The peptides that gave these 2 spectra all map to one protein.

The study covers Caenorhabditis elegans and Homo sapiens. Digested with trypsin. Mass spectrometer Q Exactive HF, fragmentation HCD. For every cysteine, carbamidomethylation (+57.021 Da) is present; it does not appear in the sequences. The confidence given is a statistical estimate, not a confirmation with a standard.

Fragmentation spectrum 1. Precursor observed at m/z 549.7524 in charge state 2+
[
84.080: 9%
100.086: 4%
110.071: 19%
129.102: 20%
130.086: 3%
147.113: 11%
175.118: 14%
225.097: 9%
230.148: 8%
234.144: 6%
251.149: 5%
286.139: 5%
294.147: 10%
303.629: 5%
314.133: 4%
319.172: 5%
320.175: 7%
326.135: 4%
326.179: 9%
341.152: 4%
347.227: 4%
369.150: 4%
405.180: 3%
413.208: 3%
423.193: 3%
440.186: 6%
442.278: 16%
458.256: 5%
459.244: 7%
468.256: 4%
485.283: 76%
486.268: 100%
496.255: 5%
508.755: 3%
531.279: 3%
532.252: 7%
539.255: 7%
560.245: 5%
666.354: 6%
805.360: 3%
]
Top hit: GSSHAVHEM[+15.9949]K
Probability correct: 99%
Peak identities: y1 = 147.113; y2 = 294.147; y3 = 423.193; y4 = 560.245; b4 = 369.150; b5 = 440.186; b6 = 539.255; b8 = 805.360; y1-H2O = 129.102; y1-NH3 = 130.086; y2-CH4SO = 230.148; y3-H2O = 405.180; y6-CH4SO = 666.354; K-NH3 immonium = 84.080; H immonium = 110.071

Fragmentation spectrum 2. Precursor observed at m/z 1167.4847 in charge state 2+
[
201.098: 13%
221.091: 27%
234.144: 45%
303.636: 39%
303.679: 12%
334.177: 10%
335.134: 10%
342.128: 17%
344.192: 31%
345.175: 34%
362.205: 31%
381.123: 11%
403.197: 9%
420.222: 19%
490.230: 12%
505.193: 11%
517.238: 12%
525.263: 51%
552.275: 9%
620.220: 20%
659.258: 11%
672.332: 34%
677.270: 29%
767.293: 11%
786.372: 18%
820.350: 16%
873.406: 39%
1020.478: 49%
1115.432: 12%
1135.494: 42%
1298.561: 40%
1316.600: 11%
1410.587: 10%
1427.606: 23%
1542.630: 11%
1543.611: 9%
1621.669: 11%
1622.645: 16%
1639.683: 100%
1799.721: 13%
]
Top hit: YGLGGSCPDEYDFSNFYQSK
Probability correct: 99%
Peak identities: y2 = 234.144; y3 = 362.205; y4 = 525.263; y5 = 672.332; y6 = 786.372; y7 = 873.406; y8 = 1020.478; y9 = 1135.494; y10 = 1298.561; y11 = 1427.606; y12 = 1542.630; y13 = 1639.683; y13 2+ = 820.350; y14 = 1799.721; b2 = 221.091; b3 = 334.177; y3-H2O = 344.192; y3-NH3 = 345.175; y11-NH3 = 1410.587; y13-H2O = 1621.669; y13-NH3 = 1622.645; b6-H2O = 517.238; b7-H2O = 677.270; int. PDE = 342.128; int. PDEY = 505.193; int. PDEYD = 620.220

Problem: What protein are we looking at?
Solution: Coiled-coil domain-containing protein 138 (CCDC138, Q96M89, Homo sapiens).

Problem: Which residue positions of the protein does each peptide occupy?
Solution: YGLGGSCPDEYDFSNFYQSK (22-41), GSSHAVHEMK (324-333).

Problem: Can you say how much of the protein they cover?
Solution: 5% (30 of 665 residues).